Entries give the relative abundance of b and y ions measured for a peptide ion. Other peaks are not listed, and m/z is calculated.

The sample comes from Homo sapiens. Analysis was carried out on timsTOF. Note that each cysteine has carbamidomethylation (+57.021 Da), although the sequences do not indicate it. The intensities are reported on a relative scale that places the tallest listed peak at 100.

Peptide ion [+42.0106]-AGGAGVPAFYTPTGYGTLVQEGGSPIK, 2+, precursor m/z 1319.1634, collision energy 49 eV
m/z: 356.156 | rel_int: 100 | id: b5
m/z: 357.250 | rel_int: 43 | id: y3
m/z: 455.225 | rel_int: 59 | id: b6
m/z: 501.303 | rel_int: 47 | id: y5
m/z: 558.325 | rel_int: 33 | id: y6
m/z: 623.315 | rel_int: 67 | id: b8
m/z: 770.383 | rel_int: 38 | id: b9
m/z: 914.494 | rel_int: 31 | id: y9
m/z: 933.446 | rel_int: 64 | id: b10
m/z: 1034.494 | rel_int: 34 | id: b11
m/z: 1452.679 | rel_int: 51 | id: b15
m/z: 1603.833 | rel_int: 31 | id: y16

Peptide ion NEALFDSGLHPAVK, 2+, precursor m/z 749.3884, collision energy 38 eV
m/z: 244.093 | rel_int: 53 | id: b2
m/z: 246.181 | rel_int: 100 | id: y2
m/z: 315.130 | rel_int: 63 | id: b3
m/z: 414.271 | rel_int: 21 | id: y4
m/z: 551.330 | rel_int: 37 | id: y5
m/z: 690.309 | rel_int: 46 | id: b6
m/z: 721.436 | rel_int: 32 | id: y7
m/z: 777.341 | rel_int: 37 | id: b7
m/z: 808.468 | rel_int: 23 | id: y8
m/z: 923.495 | rel_int: 27 | id: y9
m/z: 1070.563 | rel_int: 35 | id: y10
m/z: 1084.506 | rel_int: 44 | id: b10
m/z: 1183.647 | rel_int: 30 | id: y11
m/z: 1254.684 | rel_int: 35 | id: y12
m/z: 1351.664 | rel_int: 26 | id: b13

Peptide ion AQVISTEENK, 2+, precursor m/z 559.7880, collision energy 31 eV
m/z: 200.103 | rel_int: 13 | id: b2
m/z: 261.156 | rel_int: 31 | id: y2
m/z: 299.171 | rel_int: 24 | id: b3
m/z: 390.198 | rel_int: 21 | id: y3
m/z: 412.255 | rel_int: 16 | id: b4
m/z: 499.287 | rel_int: 16 | id: b5
m/z: 519.241 | rel_int: 24 | id: y4
m/z: 620.289 | rel_int: 33 | id: y5
m/z: 707.321 | rel_int: 41 | id: y6
m/z: 729.378 | rel_int: 18 | id: b7
m/z: 820.405 | rel_int: 100 | id: y7
m/z: 919.473 | rel_int: 100 | id: y8

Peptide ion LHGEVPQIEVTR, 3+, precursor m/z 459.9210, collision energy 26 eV
m/z: 251.150 | rel_int: 37 | id: b2
m/z: 375.235 | rel_int: 23 | id: y3
m/z: 421.740 | rel_int: 52 | id: y7(2+)
m/z: 437.214 | rel_int: 29 | id: b4
m/z: 504.278 | rel_int: 100 | id: y4
m/z: 536.283 | rel_int: 82 | id: b5
m/z: 617.362 | rel_int: 29 | id: y5
m/z: 633.336 | rel_int: 52 | id: b6
m/z: 745.420 | rel_int: 42 | id: y6
m/z: 761.394 | rel_int: 25 | id: b7
m/z: 874.478 | rel_int: 43 | id: b8

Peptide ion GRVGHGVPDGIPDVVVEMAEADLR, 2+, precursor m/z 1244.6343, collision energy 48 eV
m/z: 474.267 | rel_int: 100 | id: y4
m/z: 603.310 | rel_int: 71 | id: y5
m/z: 875.448 | rel_int: 29 | id: b9
m/z: 1033.498 | rel_int: 65 | id: y9
m/z: 1356.702 | rel_int: 26 | id: b14

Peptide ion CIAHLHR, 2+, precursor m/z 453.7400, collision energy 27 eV
m/z: 312.178 | rel_int: 81 | id: y2
m/z: 345.159 | rel_int: 83 | id: b3
m/z: 425.262 | rel_int: 45 | id: y3
m/z: 482.218 | rel_int: 100 | id: b4
m/z: 562.321 | rel_int: 42 | id: y4
m/z: 595.302 | rel_int: 51 | id: b5
m/z: 633.358 | rel_int: 73 | id: y5
m/z: 732.361 | rel_int: 82 | id: b6
m/z: 746.442 | rel_int: 40 | id: y6

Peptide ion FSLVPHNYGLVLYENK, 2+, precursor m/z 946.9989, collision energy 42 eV
m/z: 235.108 | rel_int: 46 | id: b2
m/z: 261.156 | rel_int: 56 | id: y2
m/z: 348.192 | rel_int: 66 | id: b3
m/z: 390.198 | rel_int: 28 | id: y3
m/z: 447.260 | rel_int: 67 | id: b4
m/z: 553.262 | rel_int: 57 | id: y4
m/z: 666.346 | rel_int: 100 | id: y5
m/z: 765.414 | rel_int: 20 | id: y6
m/z: 795.415 | rel_int: 18 | id: b7
m/z: 935.520 | rel_int: 36 | id: y8
m/z: 958.478 | rel_int: 22 | id: b8
m/z: 1098.583 | rel_int: 52 | id: y9
m/z: 1128.584 | rel_int: 22 | id: b10
m/z: 1212.626 | rel_int: 21 | id: y10
m/z: 1227.652 | rel_int: 33 | id: b11
m/z: 1340.736 | rel_int: 29 | id: b12
m/z: 1446.738 | rel_int: 22 | id: y12
m/z: 1503.799 | rel_int: 42 | id: b13
m/z: 1632.842 | rel_int: 45 | id: b14

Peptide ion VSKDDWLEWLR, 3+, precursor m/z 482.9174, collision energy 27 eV
m/z: 288.203 | rel_int: 21 | id: y2
m/z: 315.203 | rel_int: 58 | id: b3
m/z: 366.172 | rel_int: 70 | id: b6(2+)
m/z: 430.230 | rel_int: 27 | id: b4
m/z: 474.282 | rel_int: 80 | id: y3
m/z: 545.257 | rel_int: 22 | id: b5
m/z: 603.325 | rel_int: 100 | id: y4
m/z: 630.822 | rel_int: 40 | id: y9(2+)
m/z: 636.817 | rel_int: 36 | id: b10(2+)
m/z: 674.338 | rel_int: 52 | id: y10(2+)
m/z: 716.409 | rel_int: 35 | id: y5
m/z: 731.336 | rel_int: 89 | id: b6
m/z: 844.420 | rel_int: 34 | id: b7
m/z: 973.463 | rel_int: 33 | id: b8
m/z: 1017.515 | rel_int: 23 | id: y7
m/z: 1132.542 | rel_int: 24 | id: y8
m/z: 1159.542 | rel_int: 22 | id: b9

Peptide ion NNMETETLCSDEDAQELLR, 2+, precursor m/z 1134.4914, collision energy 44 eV
m/z: 658.388 | rel_int: 39 | id: y5
m/z: 719.266 | rel_int: 100 | id: b6
m/z: 729.425 | rel_int: 57 | id: y6
m/z: 933.398 | rel_int: 68 | id: b8
m/z: 1175.554 | rel_int: 75 | id: y10
m/z: 1295.488 | rel_int: 68 | id: b11
m/z: 1335.584 | rel_int: 54 | id: y11
m/z: 1549.716 | rel_int: 56 | id: y13

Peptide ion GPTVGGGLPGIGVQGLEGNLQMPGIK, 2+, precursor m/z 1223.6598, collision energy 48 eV
m/z: 414.271 | rel_int: 100 | id: y4
m/z: 469.241 | rel_int: 36 | id: b6
m/z: 639.346 | rel_int: 97 | id: b8
m/z: 786.454 | rel_int: 29 | id: y7
m/z: 906.504 | rel_int: 57 | id: b11
m/z: 1384.725 | rel_int: 30 | id: y13
m/z: 1540.815 | rel_int: 31 | id: y15

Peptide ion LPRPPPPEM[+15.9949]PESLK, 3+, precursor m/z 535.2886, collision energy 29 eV
m/z: 281.179 | rel_int: 48 | id: b5(2+)
m/z: 329.705 | rel_int: 34 | id: b6(2+)
m/z: 347.229 | rel_int: 43 | id: y3
m/z: 360.683 | rel_int: 40 | id: y6(2+)
m/z: 367.245 | rel_int: 42 | id: b3
m/z: 425.205 | rel_int: 34 | id: y7(2+)
m/z: 442.753 | rel_int: 46 | id: b8(2+)
m/z: 464.298 | rel_int: 46 | id: b4
m/z: 473.731 | rel_int: 79 | id: y8(2+)
m/z: 476.271 | rel_int: 28 | id: y4
m/z: 516.271 | rel_int: 38 | id: b9(2+)
m/z: 522.258 | rel_int: 49 | id: y9(2+)
m/z: 561.351 | rel_int: 12 | id: b5
m/z: 573.324 | rel_int: 50 | id: y5
m/z: 619.310 | rel_int: 22 | id: y11(2+)
m/z: 629.318 | rel_int: 89 | id: b11(2+)
m/z: 658.404 | rel_int: 36 | id: b6
m/z: 697.361 | rel_int: 60 | id: y12(2+)
m/z: 720.360 | rel_int: 43 | id: y6
m/z: 729.376 | rel_int: 22 | id: b13(2+)
m/z: 745.887 | rel_int: 70 | id: y13(2+)
m/z: 849.402 | rel_int: 38 | id: y7
m/z: 884.499 | rel_int: 34 | id: b8
m/z: 946.455 | rel_int: 100 | id: y8
m/z: 1031.534 | rel_int: 34 | id: b9
m/z: 1043.508 | rel_int: 18 | id: y9
m/z: 1128.587 | rel_int: 13 | id: b10

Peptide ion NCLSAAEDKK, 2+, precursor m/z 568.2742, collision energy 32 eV
m/z: 275.081 | rel_int: 36 | id: b2
m/z: 275.208 | rel_int: 4 | id: y2
m/z: 388.165 | rel_int: 30 | id: b3
m/z: 390.235 | rel_int: 19 | id: y3
m/z: 475.197 | rel_int: 16 | id: b4
m/z: 519.277 | rel_int: 8 | id: y4
m/z: 546.234 | rel_int: 4 | id: b5
m/z: 590.314 | rel_int: 32 | id: y5
m/z: 617.271 | rel_int: 9 | id: b6
m/z: 661.352 | rel_int: 32 | id: y6
m/z: 746.314 | rel_int: 5 | id: b7
m/z: 748.384 | rel_int: 100 | id: y7
m/z: 861.341 | rel_int: 5 | id: b8
m/z: 861.468 | rel_int: 53 | id: y8
m/z: 989.436 | rel_int: 5 | id: b9
m/z: 1021.498 | rel_int: 6 | id: y9

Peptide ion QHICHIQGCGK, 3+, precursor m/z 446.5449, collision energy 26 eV
m/z: 395.195 | rel_int: 83 | id: b6(2+)
m/z: 400.198 | rel_int: 85 | id: y7(2+)
m/z: 421.186 | rel_int: 61 | id: y4
m/z: 480.213 | rel_int: 100 | id: y8(2+)
m/z: 536.755 | rel_int: 88 | id: y9(2+)
m/z: 539.240 | rel_int: 73 | id: b4
m/z: 549.245 | rel_int: 70 | id: y5
m/z: 596.261 | rel_int: 37 | id: b10(2+)
m/z: 605.284 | rel_int: 70 | id: y10(2+)
m/z: 662.329 | rel_int: 48 | id: y6
m/z: 676.298 | rel_int: 45 | id: b5
m/z: 799.388 | rel_int: 82 | id: y7
m/z: 959.419 | rel_int: 38 | id: y8

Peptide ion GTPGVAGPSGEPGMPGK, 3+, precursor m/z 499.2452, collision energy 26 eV
m/z: 245.128 | rel_int: 38 | id: y5(2+)
m/z: 430.203 | rel_int: 38 | id: y9(2+)
m/z: 586.302 | rel_int: 26 | id: y6
m/z: 620.803 | rel_int: 100 | id: y14(2+)
m/z: 637.330 | rel_int: 8 | id: b8
m/z: 669.330 | rel_int: 49 | id: y15(2+)
m/z: 859.398 | rel_int: 38 | id: y9
m/z: 1007.479 | rel_int: 45 | id: b12
m/z: 1240.599 | rel_int: 16 | id: y14